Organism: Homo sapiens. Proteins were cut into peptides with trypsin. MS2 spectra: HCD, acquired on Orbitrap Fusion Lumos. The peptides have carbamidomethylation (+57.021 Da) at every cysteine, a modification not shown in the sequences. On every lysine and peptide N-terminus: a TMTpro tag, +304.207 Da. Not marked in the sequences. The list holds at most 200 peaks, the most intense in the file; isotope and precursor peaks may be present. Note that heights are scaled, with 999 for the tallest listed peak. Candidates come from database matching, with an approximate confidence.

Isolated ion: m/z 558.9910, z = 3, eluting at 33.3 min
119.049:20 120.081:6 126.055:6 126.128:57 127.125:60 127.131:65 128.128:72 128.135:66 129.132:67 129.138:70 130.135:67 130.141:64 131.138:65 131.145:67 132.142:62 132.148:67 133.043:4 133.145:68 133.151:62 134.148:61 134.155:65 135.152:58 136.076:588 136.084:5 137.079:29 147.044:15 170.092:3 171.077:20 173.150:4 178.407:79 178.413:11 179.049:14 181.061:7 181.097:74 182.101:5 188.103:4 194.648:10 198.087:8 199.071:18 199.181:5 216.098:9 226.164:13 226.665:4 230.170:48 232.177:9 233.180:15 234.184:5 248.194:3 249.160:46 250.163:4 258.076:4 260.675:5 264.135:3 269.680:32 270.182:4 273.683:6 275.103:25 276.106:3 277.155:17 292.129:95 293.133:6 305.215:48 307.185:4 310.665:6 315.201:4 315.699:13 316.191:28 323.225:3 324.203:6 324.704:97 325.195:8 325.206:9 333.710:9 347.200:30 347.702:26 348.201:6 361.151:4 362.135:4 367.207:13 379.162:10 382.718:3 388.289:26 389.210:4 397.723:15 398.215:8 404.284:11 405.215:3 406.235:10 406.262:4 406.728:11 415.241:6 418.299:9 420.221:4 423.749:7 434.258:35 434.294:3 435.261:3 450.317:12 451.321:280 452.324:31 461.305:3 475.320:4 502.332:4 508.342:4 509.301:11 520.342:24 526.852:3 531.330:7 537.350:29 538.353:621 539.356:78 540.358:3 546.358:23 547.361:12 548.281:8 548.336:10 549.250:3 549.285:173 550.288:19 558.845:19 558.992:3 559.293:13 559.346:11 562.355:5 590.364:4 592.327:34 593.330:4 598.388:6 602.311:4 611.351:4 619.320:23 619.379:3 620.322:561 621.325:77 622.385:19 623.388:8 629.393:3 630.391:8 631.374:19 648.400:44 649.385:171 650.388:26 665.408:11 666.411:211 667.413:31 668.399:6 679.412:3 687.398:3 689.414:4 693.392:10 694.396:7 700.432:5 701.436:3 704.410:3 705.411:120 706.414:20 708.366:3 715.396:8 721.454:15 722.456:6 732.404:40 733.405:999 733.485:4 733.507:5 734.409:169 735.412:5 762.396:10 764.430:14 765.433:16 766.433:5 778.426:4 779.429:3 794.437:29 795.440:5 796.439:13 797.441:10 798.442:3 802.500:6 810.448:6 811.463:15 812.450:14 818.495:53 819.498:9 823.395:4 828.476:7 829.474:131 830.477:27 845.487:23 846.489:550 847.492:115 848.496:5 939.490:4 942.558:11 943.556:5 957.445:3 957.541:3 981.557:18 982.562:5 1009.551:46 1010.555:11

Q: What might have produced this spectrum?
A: EDALLYQSK
Est. probability: 99%
Alternatives: none

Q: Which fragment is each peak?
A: 451.321 [y1] | 226.164 [y1^2] | 538.353 [y2] | 269.680 [y2^2] | 666.411 [y3] | 333.710 [y3^2] | 829.474 [y4] | 415.241 [y4^2] | 942.558 [y5] | 434.258 [b1] | 549.285 [b2] | 620.322 [b3] | 733.405 [b4] | 846.489 [b5] | 1009.551 [b6] | 434.294 [y1-NH3] | 520.342 [y2-H2O] | 260.675 [y2-H2O^2] | 648.400 [y3-H2O] | 649.385 [y3-NH3] | 324.704 [y3-H2O^2] | 325.195 [y3-NH3^2] | 811.463 [y4-H2O] | 812.450 [y4-NH3] | 406.235 [y4-H2O^2] | 406.728 [y4-NH3^2] | 602.311 [b3-H2O] | 715.396 [b4-H2O] | 828.476 [b5-H2O] | 406.262 [a1] | 592.327 [a3] | 705.411 [a4] | 818.495 [a5] | 981.557 [a6] | 558.992 [p^3] | 188.103 [internal QS-CO] | 198.087 [internal QS-H2O] | 216.098 [internal QS] | 249.160 [internal LY-CO] | 264.135 [internal YQ-CO] | 277.155 [internal LY] | 292.129 [internal YQ] | 361.151 [internal YQS-H2O] | 379.162 [internal YQS] | 405.215 [internal LYQ] | 136.076 [immonium Y] | 305.215 [whole tag] | 126.128 [reporter ion] | 127.125 [reporter ion] | 127.131 [reporter ion] | 128.128 [reporter ion] | 128.135 [reporter ion] | 129.132 [reporter ion] | 129.138 [reporter ion] | 130.135 [reporter ion] | 130.141 [reporter ion] | 131.138 [reporter ion] | 131.145 [reporter ion] | 132.142 [reporter ion] | 132.148 [reporter ion] | 133.145 [reporter ion] | 133.151 [reporter ion] | 134.148 [reporter ion] | 134.155 [reporter ion] | 135.152 [reporter ion] | 137.079 [immonium Y 13C] | 226.665 [y1^2 13C] | 250.163 [internal LY-CO 13C] | 270.182 [y2^2 13C] | 293.133 [internal YQ 13C] | 325.206 [y3-H2O^2 13C] | 435.261 [b1 13C] | 452.324 [y1 13C] | 539.356 [y2 13C] | 540.358 [y2 13C2] | 550.288 [b2 13C] | 593.330 [a3 13C] | 621.325 [b3 13C] | 650.388 [y3-NH3 13C] | 667.413 [y3 13C] | 706.414 [a4 13C] | 734.409 [b4 13C] | 735.412 [b4 13C2] | 819.498 [a5 13C] | 830.477 [y4 13C] | 847.492 [b5 13C] | 848.496 [b5 13C2] | 943.556 [y5 13C] | 982.562 [a6 13C] | 1010.555 [b6 13C]

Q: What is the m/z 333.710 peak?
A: What appears at m/z 333.710 is y3^2, namely the last 3 residues (QSK), charge 2+.

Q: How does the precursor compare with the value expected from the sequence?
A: The theoretical m/z is 558.9901, which gives an error of +1.6 ppm.

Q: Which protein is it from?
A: Emerin (EMD, P50402), residues 80 to 88.